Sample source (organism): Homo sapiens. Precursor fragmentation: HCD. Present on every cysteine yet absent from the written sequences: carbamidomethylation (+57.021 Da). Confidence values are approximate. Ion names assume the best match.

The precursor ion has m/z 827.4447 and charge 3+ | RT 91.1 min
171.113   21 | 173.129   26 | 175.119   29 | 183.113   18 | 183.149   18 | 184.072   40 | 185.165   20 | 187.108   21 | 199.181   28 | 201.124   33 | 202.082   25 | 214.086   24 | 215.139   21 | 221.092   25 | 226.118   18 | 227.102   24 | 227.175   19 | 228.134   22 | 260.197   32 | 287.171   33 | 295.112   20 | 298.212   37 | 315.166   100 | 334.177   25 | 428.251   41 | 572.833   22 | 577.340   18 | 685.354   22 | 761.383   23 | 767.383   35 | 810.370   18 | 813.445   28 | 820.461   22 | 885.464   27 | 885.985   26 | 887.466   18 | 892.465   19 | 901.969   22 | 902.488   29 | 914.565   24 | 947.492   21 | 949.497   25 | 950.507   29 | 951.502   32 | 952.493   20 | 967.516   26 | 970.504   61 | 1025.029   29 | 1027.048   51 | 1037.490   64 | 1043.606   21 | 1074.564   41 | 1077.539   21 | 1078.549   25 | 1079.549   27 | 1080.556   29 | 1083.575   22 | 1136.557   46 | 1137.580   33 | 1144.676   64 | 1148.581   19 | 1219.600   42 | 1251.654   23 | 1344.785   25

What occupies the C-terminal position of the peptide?
Lysine, i.e. K.

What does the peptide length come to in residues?
It has 22 residues.

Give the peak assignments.
315.17 b3, 1037.49 b9, 970.50 y17^2, 1027.05 y18^2, 1136.56 b10, 1219.60 b11-18, 428.25 b4, 184.07 b2-18, 298.21 internal ALI, 201.12 internal VT, 287.17 a3, 260.20 y2, 199.18 internal LI-28, 173.13 internal VT-28, 1344.79 y12, 202.08 b2, 914.57 y8, 901.97 y16^2, 228.13 internal IN, 572.83 y10^2, 1043.61 y9, 227.18 internal LI, 183.11 internal VT-18

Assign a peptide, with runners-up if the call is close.
(+43.01)-SALILHDDEVTVTEDKINALIK [0.99]

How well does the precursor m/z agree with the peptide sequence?
The theoretical value, m/z 827.4463, yields a relative error of -1.9 ppm.